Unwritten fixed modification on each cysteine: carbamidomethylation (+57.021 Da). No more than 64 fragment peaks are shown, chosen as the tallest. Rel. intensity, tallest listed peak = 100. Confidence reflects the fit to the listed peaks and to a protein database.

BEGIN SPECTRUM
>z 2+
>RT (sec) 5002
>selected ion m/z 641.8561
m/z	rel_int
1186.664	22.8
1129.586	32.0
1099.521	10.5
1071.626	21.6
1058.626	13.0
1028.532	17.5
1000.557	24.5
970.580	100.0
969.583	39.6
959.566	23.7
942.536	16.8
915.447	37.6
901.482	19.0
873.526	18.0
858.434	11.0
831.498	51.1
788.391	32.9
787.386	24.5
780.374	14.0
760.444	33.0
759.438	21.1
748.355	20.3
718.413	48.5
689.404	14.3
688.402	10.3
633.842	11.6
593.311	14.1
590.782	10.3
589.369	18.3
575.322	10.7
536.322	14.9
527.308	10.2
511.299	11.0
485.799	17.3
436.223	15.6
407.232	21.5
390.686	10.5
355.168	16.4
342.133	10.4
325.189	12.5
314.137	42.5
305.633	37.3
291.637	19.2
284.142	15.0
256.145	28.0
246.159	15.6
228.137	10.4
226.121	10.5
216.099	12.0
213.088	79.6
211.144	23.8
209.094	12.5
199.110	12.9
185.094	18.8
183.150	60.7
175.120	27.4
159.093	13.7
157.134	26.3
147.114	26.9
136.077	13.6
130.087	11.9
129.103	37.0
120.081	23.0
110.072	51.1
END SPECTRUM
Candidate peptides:
- PDTPLALDANKK (confident, 99%)
Modifications: none
Chemical formula: C56H95N15O19
Monoisotopic mass: 1281.6929 Da
Explained intensity: 20%
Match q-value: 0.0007
Protein match: Interleukin enhancer-binding factor 3 (ILF3, Q12906)
Position in protein: 590-601
Organism: Homo sapiens
Neutral mass: 1281.698 Da
Fragment matches:
| m/z | ion |
|---|---|
| 129.103 | y1-H2O |
| 130.087 | y1-NH3 |
| 147.114 | y1 |
| 185.094 | a2 |
| 213.088 | b2 |
| 314.137 | b3 |
| 527.308 | y10-NH3++ |
| 575.322 | y5 |
| 688.402 | y6 |
| 759.438 | y7 |
| 969.583 | y9 |

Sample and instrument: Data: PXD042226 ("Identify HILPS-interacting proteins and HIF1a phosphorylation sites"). This one is from Homo sapiens. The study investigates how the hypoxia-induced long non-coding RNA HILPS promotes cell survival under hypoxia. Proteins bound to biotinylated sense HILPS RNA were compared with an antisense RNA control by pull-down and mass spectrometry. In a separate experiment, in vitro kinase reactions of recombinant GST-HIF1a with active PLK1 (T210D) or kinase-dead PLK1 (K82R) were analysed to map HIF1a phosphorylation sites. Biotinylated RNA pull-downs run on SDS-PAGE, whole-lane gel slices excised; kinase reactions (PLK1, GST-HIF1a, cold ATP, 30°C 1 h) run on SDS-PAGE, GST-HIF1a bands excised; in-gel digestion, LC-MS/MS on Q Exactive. Experimental condition: material: RNA pull-down eluate; treatment: bait: biotinylated sense HILPS RNA. Enzyme: trypsin. MS/MS on Q Exactive, fragmentation by HCD.